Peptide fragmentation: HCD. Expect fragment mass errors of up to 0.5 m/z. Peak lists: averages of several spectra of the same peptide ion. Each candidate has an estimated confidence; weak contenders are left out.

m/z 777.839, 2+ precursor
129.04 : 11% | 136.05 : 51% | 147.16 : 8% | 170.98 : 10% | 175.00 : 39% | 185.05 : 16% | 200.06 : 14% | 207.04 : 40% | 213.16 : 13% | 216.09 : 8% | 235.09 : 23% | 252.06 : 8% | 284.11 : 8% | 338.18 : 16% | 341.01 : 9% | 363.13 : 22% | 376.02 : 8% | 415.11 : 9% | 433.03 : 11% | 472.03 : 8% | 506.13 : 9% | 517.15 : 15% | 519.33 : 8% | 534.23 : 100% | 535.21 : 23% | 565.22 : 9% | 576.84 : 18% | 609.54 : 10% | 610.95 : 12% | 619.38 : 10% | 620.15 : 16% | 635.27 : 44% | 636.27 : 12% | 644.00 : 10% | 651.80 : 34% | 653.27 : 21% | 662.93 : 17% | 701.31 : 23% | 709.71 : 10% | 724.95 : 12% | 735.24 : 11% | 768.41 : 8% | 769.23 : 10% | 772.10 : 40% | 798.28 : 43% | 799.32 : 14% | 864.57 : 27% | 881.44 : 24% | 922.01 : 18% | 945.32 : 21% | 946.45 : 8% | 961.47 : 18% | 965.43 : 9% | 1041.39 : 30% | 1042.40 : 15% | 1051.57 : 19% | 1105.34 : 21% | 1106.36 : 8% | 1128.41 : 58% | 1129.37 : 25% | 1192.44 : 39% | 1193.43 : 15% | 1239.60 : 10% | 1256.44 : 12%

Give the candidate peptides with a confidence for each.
{"YAQSC[+57.0215]M[+15.9949]YTPVYR": 0.99}

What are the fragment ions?
y1: 175.00
y2: 338.18
y4: 534.23
y5: 635.27
y6: 798.28
y7: 945.32
y8: 1105.34
y9: 1192.44
b2: 235.09
b3: 363.13
y10-H2O++: 651.80
b4-NH3: 433.03
a2: 207.04
y4 13C: 535.21
y5 13C: 636.27
y6 13C: 799.32
y7 13C: 946.45
y8 13C: 1106.36
y9 13C: 1193.43

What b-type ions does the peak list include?
b2 and b3.

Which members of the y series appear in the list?
y1, y2, y4, y5, y6, y7, y8 and y9.

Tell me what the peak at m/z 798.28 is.
Ion: y6. m/z: 798.28. Corresponds to the last 6 residues (YTPVYR), charge 1+.

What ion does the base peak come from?
The signal at m/z 534.23 is annotated y4: the last 4 residues (PVYR), charge 1+.